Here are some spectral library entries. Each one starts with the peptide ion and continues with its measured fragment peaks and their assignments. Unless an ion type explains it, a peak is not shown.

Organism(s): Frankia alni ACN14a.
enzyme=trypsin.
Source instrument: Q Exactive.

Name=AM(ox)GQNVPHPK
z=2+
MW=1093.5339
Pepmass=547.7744
#m/z (Th),rel_int,annotation
876.469,999,y8
244.166,970,y2
478.278,811,y4
235.119,467,int. PH
219.080,425,b2
155.082,387,b2-CH4SO
691.386,284,y6
515.777,195,p-CH4SO²⁺
226.155,153,y2-H2O
577.347,126,y5
129.102,108,y1-H2O
381.227,103,y3
859.441,93,y8-NH3
147.114,87,y1
617.274,85,b6
207.124,84,int. PH-CO
276.101,81,b3
787.388,79,b8-CH4SO
553.273,76,b6-CH4SO
512.254,70,y9²⁺
480.256,69,y9-CH4SO²⁺
333.122,66,int. M(ox)GQ
300.129,65,int. GQN
851.379,60,b8
84.081,58,K-NH3 immonium
819.444,55,y7
212.103,54,b3-CH4SO
110.072,52,H immonium
802.421,51,y7-NH3
101.071,49,Q immonium
600.243,48,b6-NH3
674.359,29,y6-NH3
186.087,28,int. GQ
460.269,25,y4-H2O
438.737,25,y8²⁺
101.108,24,K immonium
430.221,24,y8-NH3²⁺
205.064,23,int. M(ox)G
404.158,22,b4
448.230,22,int. NVPH
Assignment confidence: firm

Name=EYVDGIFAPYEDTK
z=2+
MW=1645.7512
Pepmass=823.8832
#m/z (Th),rel_int,annotation
752.346,999,y6
265.118,760,a2
970.453,539,y8
293.113,464,b2
136.076,312,Y immonium
505.192,284,int. PYED
272.124,215,int. VDG
1255.586,193,y11
129.102,158,y1-H2O
248.160,151,y2
374.171,146,b3-H2O
275.103,146,b2-H2O
492.229,142,y4
1140.560,141,y10
363.188,132,y3
390.166,122,int. PYE
546.219,120,b5-H2O
215.103,100,int. VD
734.336,99,y6-H2O
286.140,94,int. DGI
120.081,86,F immonium
261.124,78,int. PY
489.198,70,b4-H2O
1354.653,65,y12
606.239,63,int. PYEDT
147.113,59,y1
169.097,58,int. AP
233.128,54,int. PY-CO
1083.536,54,y9
655.293,52,y5
171.113,52,int. GI
143.118,51,int. GI-CO
806.370,44,b7-H2O
805.373,44,y7-H2O
Assignment confidence: firm

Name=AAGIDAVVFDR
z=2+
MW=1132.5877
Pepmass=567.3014
#m/z (Th),rel_int,annotation
821.416,999,y7
86.097,665,L/I immonium
143.118,511,int. GI-CO
200.103,456,b3
706.389,432,y6
175.119,378,y1
536.284,364,y4
115.087,354,a2
143.082,344,b2
285.192,322,a4
635.352,301,y5
991.523,290,y9
437.215,184,y3
286.140,170,int. GID
171.113,112,int. GI
357.176,94,int. AGID
934.496,66,y8
420.189,65,y3-NH3
313.187,52,b4
290.146,43,y2
229.118,42,int. ID
428.216,38,b5
120.081,34,F immonium
242.150,34,int. AGI
187.072,32,int. DA
519.256,31,y4-NH3
300.155,31,int. IDA
273.119,30,y2-NH3
385.209,29,int. DAVV
201.124,25,int. ID-CO
803.405,16,y7-H2O
804.387,14,y7-NH3
Assignment confidence: firm

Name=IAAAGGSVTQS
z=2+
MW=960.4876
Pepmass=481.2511
#m/z (Th),rel_int,annotation
86.097,999,L/I immonium
185.129,651,b2
157.134,438,a2
230.113,403,int. TQ
101.071,401,Q immonium
216.098,345,y2-H2O
217.082,323,y2-NH3
256.165,308,b3
72.082,307,V immonium
74.061,303,T immonium
106.050,294,y1
84.045,221,Q-NH3 immonium
234.109,200,y2
510.268,171,b7-H2O
318.130,144,y3-NH3
212.103,126,int. TQ-H2O
528.280,102,b7
317.145,99,y3-H2O
129.066,90,int. AG
335.158,90,y3
609.336,87,b8-H2O
143.082,76,int. AA
327.202,70,b4
441.243,51,b6
257.124,50,int. AAGG
201.123,43,int. VT
271.140,43,int. AAAG
Assignment confidence: firm